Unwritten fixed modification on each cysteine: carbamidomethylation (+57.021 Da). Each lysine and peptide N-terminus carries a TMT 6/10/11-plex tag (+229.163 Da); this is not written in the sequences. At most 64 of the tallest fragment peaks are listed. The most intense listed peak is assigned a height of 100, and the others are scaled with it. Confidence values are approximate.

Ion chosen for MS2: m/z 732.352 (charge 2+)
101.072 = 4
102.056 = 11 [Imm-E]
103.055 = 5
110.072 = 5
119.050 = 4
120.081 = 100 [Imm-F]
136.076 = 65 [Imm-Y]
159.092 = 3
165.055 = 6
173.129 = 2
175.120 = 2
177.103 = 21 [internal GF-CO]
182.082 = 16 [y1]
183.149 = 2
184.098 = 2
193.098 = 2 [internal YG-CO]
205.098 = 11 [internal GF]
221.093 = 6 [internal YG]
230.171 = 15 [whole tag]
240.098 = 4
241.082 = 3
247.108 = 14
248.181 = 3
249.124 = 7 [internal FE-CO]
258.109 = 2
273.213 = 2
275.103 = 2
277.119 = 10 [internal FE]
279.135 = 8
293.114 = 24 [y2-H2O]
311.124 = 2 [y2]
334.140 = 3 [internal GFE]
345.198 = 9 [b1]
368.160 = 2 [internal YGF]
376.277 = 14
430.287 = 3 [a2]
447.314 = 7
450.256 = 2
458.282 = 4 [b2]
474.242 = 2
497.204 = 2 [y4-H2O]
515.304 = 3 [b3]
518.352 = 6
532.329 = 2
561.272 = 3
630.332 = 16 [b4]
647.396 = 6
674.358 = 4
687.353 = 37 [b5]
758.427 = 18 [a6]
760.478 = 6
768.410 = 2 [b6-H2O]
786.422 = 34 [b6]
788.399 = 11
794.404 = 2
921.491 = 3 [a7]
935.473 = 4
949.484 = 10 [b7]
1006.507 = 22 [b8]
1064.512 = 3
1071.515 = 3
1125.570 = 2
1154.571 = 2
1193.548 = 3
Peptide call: DLGDGVYGFEY
Confidence: firm
Modified residues: only the fixed ones
Monoisotopic mass: 1462.6819 Da
Bond coverage: 10 of 10
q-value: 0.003
Source protein: Filamin A (flna, I3KN85)
Residues: 533-543
Specificity: one end was not made by the enzyme
Order not shown by the fragments: none

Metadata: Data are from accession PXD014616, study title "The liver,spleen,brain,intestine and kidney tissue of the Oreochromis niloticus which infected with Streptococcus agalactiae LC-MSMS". Sample from Oreochromis niloticus niloticus. Experimental condition: fraction: 5. The digestion used trypsin. Instrument = Q Exactive; fragmentation = HCD.